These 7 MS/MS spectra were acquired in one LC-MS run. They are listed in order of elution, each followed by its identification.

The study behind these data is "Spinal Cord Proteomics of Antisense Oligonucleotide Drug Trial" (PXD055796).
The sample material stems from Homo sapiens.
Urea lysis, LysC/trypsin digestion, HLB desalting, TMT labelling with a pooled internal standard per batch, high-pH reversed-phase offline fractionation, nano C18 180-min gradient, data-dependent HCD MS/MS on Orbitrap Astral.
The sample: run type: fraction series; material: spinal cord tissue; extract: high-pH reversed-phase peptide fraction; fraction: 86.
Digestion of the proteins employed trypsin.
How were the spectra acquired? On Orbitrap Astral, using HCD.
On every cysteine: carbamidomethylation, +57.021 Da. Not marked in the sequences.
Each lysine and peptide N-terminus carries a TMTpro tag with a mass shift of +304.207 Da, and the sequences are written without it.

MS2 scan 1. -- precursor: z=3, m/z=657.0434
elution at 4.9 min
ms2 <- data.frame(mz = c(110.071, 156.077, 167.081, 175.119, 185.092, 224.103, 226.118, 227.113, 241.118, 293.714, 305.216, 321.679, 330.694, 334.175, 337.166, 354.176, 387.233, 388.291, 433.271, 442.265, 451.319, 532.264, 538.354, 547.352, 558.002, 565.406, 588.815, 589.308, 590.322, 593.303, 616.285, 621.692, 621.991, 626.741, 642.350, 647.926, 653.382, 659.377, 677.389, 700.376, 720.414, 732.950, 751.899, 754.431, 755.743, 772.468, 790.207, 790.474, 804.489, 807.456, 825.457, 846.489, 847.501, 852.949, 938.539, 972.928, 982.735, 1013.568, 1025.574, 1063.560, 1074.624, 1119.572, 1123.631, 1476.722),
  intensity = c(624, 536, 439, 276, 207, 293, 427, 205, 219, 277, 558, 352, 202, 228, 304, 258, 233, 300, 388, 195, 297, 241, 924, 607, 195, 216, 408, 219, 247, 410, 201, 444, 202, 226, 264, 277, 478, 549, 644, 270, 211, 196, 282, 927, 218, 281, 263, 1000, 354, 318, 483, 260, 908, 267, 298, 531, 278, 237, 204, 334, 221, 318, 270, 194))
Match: QR(cit)SLGPSLATDKS
Probability correct: 90%
Molecular formula: C72[13C]14H147N19[15N]4O28; Mass error: -2.7 ppm; Matched intensity: 38%; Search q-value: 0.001; Source protein: Thioredoxin-related transmembrane protein 1 (TMX1, Q9H3N1)
Peak labels:
305.216  whole tag
387.233  b4-NH3^2+
433.271  b1
538.354  y2
590.322  y9^2+
653.382  y3
659.377  b3-H2O
677.389  b3
754.431  y4
772.468  b4-H2O
790.474  b4
807.456  y5-H2O
825.457  y5
847.501  b5
938.539  y6
1013.568  b7-H2O
1025.574  y7

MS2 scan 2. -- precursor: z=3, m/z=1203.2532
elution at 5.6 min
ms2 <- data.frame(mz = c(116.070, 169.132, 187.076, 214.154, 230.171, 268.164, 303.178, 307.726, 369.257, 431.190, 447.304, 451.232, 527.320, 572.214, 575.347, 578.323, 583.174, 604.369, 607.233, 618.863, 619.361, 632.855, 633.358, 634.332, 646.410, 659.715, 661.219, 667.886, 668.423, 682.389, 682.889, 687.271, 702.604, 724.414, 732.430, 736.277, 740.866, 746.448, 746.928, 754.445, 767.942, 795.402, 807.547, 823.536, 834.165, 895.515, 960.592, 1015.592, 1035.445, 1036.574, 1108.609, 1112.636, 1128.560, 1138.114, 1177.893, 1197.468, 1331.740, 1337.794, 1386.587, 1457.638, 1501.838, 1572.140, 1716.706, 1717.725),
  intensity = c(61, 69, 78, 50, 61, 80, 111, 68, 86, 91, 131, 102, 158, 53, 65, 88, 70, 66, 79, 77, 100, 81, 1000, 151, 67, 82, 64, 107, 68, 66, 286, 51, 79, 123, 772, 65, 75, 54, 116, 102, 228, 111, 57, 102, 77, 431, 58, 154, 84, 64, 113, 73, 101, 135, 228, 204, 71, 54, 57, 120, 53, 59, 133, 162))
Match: KSPCPSVVAPVCGSDASTYSNECELQR picked at isotope +1
Probability correct: 90%
Molecular formula: C138[13C]14H246N38[15N]4O52S3; Matched intensity: 37%; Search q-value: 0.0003; Source protein: Agrin (AGRN, O00468)
Peak labels:
268.164  internal-VAP
303.178  y2
369.257  b1^2+
633.358  b6^2+
682.889  b7^2+
732.430  b8^2+
767.942  b9^2+
1035.445  y8
1386.587  y11
1457.638  y12
1716.706  y15

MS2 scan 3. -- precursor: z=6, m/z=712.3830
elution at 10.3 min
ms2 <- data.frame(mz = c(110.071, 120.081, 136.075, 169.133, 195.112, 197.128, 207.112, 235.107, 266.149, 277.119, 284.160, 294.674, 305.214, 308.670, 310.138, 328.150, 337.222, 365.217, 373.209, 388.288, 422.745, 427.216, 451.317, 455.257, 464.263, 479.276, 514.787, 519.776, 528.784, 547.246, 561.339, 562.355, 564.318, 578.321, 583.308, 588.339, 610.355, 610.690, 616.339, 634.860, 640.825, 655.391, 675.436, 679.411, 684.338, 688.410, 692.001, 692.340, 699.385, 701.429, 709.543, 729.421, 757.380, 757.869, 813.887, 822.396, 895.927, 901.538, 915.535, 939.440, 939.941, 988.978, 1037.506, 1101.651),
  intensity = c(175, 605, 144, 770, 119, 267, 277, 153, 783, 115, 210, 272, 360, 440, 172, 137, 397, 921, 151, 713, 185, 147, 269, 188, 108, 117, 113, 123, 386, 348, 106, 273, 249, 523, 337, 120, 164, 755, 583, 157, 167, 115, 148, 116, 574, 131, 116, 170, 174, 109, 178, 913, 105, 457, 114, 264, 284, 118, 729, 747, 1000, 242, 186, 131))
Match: SSHLPTEVIEKPPAVPVSFEFSDAKDENER picked at isotope +2
Probability correct: 99%
Molecular formula: C172[13C]21H303N41[15N]6O60; Matched intensity: 81%; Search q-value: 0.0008; Source protein: Microtubule-associated protein 1B (MAP1B, P46821)
Peak labels:
110.071  imm(H)
120.081  imm(F)
169.133  internal-VP-CO
195.112  internal-PP
197.128  internal-VP
207.112  internal-SF-CO
235.107  internal-SF
266.149  internal-PPA
277.119  internal-FE
284.160  internal-PVS
305.214  whole tag
308.670  b3^2+
310.138  internal-PTE-H2O
328.150  internal-PTE
365.217  b4^2+
427.216  internal-PTEV
455.257  b6-H2O^2+
464.263  b6^2+
479.276  b2
519.776  b7-H2O^2+
528.784  b7^2+
547.246  y4
561.339  internal-PPAVPV
578.321  b8^2+
583.308  y7^2+
588.339  a3
610.690  b11^3+
616.339  b3
634.860  b9^2+
640.825  y8^2+
675.436  internal-IEK
684.338  y9^2+
692.001  y15^3+
692.340  y15^3+ 13C
699.385  b10^2+
701.429  a4
729.421  b4
757.869  y10^2+
813.887  y11-NH3^2+
822.396  y11^2+
895.927  y12^2+
915.535  b11^2+
939.440  y13^2+
939.941  y13^2+ 13C
988.978  y14^2+
1037.506  y15^2+

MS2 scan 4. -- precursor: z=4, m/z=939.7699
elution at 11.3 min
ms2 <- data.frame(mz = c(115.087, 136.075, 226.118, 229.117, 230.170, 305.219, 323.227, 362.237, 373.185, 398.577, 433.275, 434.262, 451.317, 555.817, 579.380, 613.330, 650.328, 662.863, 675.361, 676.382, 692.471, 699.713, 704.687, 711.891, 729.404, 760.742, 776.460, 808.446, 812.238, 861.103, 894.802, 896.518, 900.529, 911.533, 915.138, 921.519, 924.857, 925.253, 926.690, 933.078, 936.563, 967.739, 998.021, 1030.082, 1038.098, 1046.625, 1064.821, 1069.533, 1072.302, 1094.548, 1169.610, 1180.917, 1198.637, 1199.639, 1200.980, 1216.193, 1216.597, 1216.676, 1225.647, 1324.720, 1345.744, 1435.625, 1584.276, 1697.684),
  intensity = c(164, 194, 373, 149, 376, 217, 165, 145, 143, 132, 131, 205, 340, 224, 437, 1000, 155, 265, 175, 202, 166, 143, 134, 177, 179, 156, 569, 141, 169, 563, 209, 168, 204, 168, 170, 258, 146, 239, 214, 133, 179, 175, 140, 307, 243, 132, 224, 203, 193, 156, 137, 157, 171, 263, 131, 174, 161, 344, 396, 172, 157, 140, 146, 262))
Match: EKEDDVPQFTSAGENFDKLLAGK picked at isotope +1
Probability correct: 90%
Molecular formula: C143[13C]28H272N32[15N]8O52; Matched intensity: 29%; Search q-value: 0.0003; Source protein: Cytosol aminopeptidase (LAP3, P28838)
Peak labels:
373.185  internal-PQF
434.262  b1
451.317  y1
555.817  b4^2+
579.380  y3
613.330  b5^2+
662.863  b6^2+
692.471  y4
900.529  y11^2+
998.021  b13-H2O^2+
1030.082  y14^2+
1216.193  y17^2+
1225.647  b5
1324.720  b6

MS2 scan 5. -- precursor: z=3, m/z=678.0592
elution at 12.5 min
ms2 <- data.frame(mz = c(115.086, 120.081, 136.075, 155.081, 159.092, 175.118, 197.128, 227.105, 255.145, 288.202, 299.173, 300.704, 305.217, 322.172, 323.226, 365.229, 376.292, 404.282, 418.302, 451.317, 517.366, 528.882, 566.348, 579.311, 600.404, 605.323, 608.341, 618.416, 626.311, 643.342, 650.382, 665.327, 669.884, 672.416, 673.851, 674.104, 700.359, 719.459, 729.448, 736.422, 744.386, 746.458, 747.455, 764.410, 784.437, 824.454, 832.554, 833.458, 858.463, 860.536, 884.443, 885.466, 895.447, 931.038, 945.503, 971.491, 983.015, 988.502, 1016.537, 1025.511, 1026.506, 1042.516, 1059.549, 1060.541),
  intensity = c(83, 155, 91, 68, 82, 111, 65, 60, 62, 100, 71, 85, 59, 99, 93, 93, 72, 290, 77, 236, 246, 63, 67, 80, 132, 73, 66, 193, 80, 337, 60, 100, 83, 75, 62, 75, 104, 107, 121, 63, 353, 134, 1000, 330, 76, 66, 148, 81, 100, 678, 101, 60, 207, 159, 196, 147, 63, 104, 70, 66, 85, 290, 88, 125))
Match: VLTEIIASR(cit)TPEELR
Probability correct: 90%
Molecular formula: C83[13C]7H155N21[15N]2O29; Mass error: +1.0 ppm; Matched intensity: 49%; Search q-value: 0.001; Source protein: Annexin A5 (ANXA5, P08758)
Peak labels:
175.118  y1
288.202  y2
322.172  y5^2+
404.282  b1
517.366  b2
600.404  b3-H2O
618.416  b3
626.311  y5-NH3
643.342  y5
719.459  a4
729.448  b4-H2O
744.386  y6
747.455  b4
860.536  b5
884.443  y7-NH3
988.502  y8
1042.516  y9-NH3
1059.549  y9

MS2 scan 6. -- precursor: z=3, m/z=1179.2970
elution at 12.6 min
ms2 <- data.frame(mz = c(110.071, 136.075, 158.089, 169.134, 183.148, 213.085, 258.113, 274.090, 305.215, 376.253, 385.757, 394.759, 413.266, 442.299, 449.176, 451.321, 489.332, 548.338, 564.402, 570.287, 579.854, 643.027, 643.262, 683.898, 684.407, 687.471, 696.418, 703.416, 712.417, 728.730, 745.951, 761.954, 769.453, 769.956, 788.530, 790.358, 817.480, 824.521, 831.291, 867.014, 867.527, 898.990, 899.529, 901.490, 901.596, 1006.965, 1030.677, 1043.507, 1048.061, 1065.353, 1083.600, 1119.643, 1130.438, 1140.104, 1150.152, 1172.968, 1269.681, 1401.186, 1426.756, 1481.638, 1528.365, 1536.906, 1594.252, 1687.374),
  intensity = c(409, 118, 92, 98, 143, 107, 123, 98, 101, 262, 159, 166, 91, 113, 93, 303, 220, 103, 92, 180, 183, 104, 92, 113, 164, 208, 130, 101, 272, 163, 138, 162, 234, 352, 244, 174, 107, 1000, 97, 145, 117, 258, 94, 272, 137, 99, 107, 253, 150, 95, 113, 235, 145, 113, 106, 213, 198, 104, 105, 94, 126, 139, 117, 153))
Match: ALVVTIQEAHGLPVMDDQTQGSDPYIK picked at isotope +2
Probability correct: 98%
Molecular formula: C144[13C]14H255N35[15N]4O49S; Matched intensity: 40%; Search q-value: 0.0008; Source protein: Synaptotagmin-11 (SYT11, Q9BT88)
Peak labels:
110.071  imm(H)
136.075  imm(Y)
305.215  whole tag
376.253  b1
451.321  y1
489.332  b2
564.402  y2
683.898  b10^2+
687.471  b4
703.416  b11-H2O^2+
712.417  b11^2+
788.530  b5
817.480  b13^2+
824.521  y4
867.014  b14^2+
901.596  b6
1083.600  y7
1172.968  parent-NH3^3+
1536.906  b12

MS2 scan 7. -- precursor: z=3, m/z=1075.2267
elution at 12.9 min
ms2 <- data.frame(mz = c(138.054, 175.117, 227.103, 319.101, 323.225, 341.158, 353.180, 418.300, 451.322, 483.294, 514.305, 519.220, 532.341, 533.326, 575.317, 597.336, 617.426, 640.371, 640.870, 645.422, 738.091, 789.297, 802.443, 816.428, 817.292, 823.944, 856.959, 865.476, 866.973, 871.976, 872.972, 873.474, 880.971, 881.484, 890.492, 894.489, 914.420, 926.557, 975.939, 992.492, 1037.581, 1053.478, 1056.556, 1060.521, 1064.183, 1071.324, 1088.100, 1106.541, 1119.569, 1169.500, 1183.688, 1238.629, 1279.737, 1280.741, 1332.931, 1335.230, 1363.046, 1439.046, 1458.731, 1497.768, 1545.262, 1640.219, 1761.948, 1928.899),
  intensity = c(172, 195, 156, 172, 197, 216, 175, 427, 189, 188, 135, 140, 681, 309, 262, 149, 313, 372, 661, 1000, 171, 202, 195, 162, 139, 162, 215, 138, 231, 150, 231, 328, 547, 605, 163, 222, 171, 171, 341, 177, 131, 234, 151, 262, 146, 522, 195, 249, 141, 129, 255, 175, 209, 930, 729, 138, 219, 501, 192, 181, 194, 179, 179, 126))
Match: INLPPSTGCGCPPGTEPPVLASEVQALR picked at isotope +2
Probability correct: 90%
Molecular formula: C133[13C]7H230N36[15N]2O44S2; Matched intensity: 39%; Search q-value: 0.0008; Source protein: Tenascin-X (TNXB, P22105)
Peak labels:
175.117  y1
353.180  internal-PPGT
418.300  b1
532.341  b2
617.426  a3
640.371  y12^2+
640.870  y12^2+ 13C
645.422  b3
802.443  y7
823.944  y16-NH3^2+
871.976  y17-H2O^2+
873.474  y8
880.971  y17^2+
926.557  b6
1060.521  y20-H2O^2+
1279.737  y12
1280.741  y12 13C